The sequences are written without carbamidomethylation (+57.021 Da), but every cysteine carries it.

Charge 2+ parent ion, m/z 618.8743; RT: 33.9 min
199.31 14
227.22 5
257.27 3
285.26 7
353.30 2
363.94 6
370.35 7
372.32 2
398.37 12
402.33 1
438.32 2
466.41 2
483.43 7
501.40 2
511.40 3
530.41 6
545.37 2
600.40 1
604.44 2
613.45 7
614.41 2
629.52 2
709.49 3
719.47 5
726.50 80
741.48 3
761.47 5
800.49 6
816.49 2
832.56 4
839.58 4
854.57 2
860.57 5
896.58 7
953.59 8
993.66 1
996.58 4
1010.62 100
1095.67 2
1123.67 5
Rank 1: IIGGGLPVGALGGR - very high
PTMs: none
Calculated monoisotopic mass: 1235.7350 Da
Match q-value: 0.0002
Order taken from the database: G9-A10, L11-R14
Peaks accounted for: 402.33: y4; 530.41: y6; 629.52: y7; 726.50: y8; 363.94: y8(2+); 839.58: y9; 896.58: y10; 953.59: y11; 1010.62: y12; 1123.67: y13; 227.22: b2; 398.37: b5; 511.40: b6; 709.49: y8-NH3; 199.31: a2; 370.35: a5; 483.43: a6

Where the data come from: Proteins were digested with trypsin. Analysis was carried out on Orbitrap Fusion Lumos. Fragment tolerance: 0.5 m/z.